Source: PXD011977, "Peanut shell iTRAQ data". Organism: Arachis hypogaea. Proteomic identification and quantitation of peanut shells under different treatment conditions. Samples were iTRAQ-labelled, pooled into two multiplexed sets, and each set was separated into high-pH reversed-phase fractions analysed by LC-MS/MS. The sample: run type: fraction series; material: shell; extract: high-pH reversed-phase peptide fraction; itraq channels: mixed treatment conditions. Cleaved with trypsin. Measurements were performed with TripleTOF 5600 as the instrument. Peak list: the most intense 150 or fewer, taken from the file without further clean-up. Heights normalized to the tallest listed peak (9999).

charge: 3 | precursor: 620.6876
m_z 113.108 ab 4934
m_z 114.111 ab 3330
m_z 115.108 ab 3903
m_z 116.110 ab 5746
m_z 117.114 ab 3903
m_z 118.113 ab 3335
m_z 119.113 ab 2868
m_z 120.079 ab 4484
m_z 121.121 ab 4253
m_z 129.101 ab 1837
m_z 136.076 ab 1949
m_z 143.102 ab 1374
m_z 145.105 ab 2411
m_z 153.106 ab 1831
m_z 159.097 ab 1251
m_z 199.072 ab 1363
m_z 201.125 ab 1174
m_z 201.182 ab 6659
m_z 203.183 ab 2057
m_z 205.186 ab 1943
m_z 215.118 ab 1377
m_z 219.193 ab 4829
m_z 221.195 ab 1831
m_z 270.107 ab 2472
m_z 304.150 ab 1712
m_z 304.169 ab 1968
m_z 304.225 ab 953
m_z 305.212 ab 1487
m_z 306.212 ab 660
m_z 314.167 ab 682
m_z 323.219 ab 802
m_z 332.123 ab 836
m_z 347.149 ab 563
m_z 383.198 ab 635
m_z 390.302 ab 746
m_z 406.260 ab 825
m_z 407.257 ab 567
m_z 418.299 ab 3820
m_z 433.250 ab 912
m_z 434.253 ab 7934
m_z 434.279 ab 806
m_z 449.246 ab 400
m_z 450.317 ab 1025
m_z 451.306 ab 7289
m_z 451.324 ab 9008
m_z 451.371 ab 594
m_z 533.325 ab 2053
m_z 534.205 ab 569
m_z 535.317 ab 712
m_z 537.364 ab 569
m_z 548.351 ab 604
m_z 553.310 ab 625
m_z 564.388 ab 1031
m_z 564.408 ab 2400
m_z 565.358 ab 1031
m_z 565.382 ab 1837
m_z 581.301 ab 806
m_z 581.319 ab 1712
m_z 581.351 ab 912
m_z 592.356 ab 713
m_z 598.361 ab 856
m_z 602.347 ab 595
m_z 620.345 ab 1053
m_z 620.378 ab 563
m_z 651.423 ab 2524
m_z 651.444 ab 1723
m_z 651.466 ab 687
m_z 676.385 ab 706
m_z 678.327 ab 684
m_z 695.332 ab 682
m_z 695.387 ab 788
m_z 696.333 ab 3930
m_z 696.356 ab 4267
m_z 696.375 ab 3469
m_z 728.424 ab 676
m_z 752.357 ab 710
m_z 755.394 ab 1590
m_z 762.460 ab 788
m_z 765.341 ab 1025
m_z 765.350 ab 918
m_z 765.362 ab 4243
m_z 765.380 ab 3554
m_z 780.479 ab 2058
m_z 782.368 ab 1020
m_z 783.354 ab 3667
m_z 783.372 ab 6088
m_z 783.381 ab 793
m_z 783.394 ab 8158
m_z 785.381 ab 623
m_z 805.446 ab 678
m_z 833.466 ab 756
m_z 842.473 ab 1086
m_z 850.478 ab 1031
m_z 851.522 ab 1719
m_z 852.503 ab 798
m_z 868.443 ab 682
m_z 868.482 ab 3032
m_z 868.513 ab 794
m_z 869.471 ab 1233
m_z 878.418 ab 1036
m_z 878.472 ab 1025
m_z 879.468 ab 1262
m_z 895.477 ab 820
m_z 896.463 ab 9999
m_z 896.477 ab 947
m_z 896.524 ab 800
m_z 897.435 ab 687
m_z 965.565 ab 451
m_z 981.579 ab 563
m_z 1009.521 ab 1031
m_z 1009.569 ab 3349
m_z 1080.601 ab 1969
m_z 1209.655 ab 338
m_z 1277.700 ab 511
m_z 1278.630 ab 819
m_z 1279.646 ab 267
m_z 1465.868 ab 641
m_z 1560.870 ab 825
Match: [+304.2054]-EFDSLLAESLK[+304.2054]
How sure: very high
Molecular formula: C70[13C]14H138N18[15N]2O26 | Monoisotopic mass: 1859.0502 Da | Error: -4.9 ppm | Matched intensity: 40% | Bond coverage: 10 of 10 | Order not shown by the fragments: none
Fragment matches: 896.463 b5, 451.324 y1, 434.253 b1, 116.110 reporter ion, 113.108 reporter ion, 696.356 b3, 121.121 reporter ion, 115.108 reporter ion, 117.114 reporter ion, 765.380 b4-H2O, 1009.569 b6, 118.113 reporter ion, 114.111 reporter ion, 868.482 a5, 119.113 reporter ion, 564.408 y2, 780.479 y4, 1080.601 b7, 651.444 y3, 851.522 y5, 581.319 b2, 755.394 a4, 878.472 b5-H2O, 406.260 a1, 1278.630 b9-H2O, 783.381 b4, 762.460 y4-H2O, 678.327 b3-H2O, 1209.655 b8